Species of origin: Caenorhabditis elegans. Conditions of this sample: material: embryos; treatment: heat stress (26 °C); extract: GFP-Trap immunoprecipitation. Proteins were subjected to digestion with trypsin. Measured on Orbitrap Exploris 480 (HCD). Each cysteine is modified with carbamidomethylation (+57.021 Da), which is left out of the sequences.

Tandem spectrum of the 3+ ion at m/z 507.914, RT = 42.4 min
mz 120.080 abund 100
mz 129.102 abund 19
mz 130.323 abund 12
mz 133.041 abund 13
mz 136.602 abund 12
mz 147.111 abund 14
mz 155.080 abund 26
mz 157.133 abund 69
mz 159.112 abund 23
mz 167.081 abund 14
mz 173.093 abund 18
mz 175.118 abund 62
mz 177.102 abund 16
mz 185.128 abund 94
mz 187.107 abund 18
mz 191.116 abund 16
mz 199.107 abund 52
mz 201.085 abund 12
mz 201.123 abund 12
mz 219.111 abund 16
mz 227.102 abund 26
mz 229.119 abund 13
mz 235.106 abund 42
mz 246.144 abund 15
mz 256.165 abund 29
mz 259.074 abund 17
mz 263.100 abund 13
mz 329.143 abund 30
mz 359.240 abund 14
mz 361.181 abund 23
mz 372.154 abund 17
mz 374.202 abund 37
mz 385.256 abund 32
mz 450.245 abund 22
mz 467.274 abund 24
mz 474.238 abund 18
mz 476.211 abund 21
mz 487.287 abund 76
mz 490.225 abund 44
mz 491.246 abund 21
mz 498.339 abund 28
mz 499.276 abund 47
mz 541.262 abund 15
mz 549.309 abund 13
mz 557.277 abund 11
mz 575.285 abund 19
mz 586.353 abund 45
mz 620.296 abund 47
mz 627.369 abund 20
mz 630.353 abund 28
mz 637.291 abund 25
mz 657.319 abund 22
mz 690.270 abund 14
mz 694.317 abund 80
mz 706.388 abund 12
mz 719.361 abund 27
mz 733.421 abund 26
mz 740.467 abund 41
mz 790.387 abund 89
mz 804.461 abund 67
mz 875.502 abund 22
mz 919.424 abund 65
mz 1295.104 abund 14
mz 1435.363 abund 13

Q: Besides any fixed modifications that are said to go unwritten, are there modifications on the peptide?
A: No, nothing to report.

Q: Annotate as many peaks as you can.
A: immonium F 120.080 | a2 173.093 | y1 175.118 | b2 201.085 | b3 329.143 | y3 361.181 | y9 2+ 474.238 | b4 476.211 | y4 490.225 | b5-H2O 557.277 | b5 575.285 | y5 637.291 | y6 694.317

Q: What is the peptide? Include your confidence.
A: AEQFVPGVGFEADR, 99%

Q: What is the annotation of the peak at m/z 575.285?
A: The signal at m/z 575.285 corresponds to b5, namely the first 5 residues (AEQFV), charge 1+.

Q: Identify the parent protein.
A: Cytochrome c oxidase subunit 6A, mitochondrial (cox-6A, Q20779), residues 112 to 125.

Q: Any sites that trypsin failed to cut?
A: Zero missed sites.